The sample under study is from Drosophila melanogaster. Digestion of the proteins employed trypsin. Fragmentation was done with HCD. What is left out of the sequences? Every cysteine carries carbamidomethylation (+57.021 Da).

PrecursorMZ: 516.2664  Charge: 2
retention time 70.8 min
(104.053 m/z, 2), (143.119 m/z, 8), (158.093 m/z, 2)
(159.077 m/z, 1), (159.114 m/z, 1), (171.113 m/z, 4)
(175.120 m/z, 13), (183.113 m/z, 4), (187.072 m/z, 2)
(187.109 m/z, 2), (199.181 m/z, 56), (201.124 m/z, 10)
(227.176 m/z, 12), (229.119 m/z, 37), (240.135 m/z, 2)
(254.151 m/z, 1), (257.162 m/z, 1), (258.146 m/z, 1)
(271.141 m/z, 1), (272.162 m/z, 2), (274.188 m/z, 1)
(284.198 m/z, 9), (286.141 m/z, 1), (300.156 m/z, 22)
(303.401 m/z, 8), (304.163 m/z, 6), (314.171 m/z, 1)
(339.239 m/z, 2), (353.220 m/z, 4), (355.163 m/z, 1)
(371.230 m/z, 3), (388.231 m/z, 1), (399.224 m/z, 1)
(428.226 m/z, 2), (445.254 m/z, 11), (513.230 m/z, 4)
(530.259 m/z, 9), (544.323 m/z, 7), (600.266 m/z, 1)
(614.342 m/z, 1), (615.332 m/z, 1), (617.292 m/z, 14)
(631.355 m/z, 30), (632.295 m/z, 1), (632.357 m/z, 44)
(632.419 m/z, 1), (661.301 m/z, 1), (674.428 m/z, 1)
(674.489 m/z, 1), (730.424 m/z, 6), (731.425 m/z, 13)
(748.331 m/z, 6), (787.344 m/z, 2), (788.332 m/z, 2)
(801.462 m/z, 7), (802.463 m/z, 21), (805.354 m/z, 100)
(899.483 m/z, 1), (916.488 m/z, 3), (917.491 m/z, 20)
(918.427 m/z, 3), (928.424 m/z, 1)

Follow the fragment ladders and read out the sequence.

Converting the precursor at m/z 516.2664 (2+) to neutral mass gives 1030.518 Da.

y series | from C-terminus | start H2O + H+ (19.018):
y1 175.120: +156.102 = R
y2 304.163: +129.043 = E
y4 530.259: +226.096 = perhaps E + P (order unknown)
y5 617.292: +87.033 = S
y6 748.331: +131.039 = M
y7 805.354: +57.023 = G
Remainder from the last y ion to MH+: 226.17 = a mass that would fit L/I + L/I

Take a proton (1.007) as the start and read the b series from the N-terminus:
b2 227.176: +226.169 = a mass that would fit L/I + L/I
b3 284.198: +57.022 = G

Putting the steps together: <226.169>GMS<226.096>ER. This is not a full sequence.

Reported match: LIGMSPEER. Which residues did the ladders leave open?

226.169 = LI (calculated 226.168)
226.096 = PE (calculated 226.095)
Whole peptide: calculated 1030.512 Da, measured 1030.518.

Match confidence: firm
Peak identities: 175.120 y1 +R | 304.163 y2 +E | 530.259 y4 +PE | 617.292 y5 +S | 748.331 y6 +M | 805.354 y7 +G | 227.176 b2 +LI | 284.198 b3 +G | 158.093 y1-NH3 | 513.230 y4-NH3 | 600.266 y5-NH3 | 787.344 y7-H2O | 788.332 y7-NH3 | 199.181 a2 | 143.119 int IG-CO | 171.113 int IG | 104.053 immonium M
Probably co-isolated: IDAVSVGNVR, charge 2, m/z 515.29; its peaks: 229.119 b2 | 274.188 y2 | 300.156 b3 | 388.231 y3 | 399.224 b4 | 445.254 y4 | 544.323 y5 | 631.355 y6 | 730.424 y7 | 801.462 y8 | 916.488 y9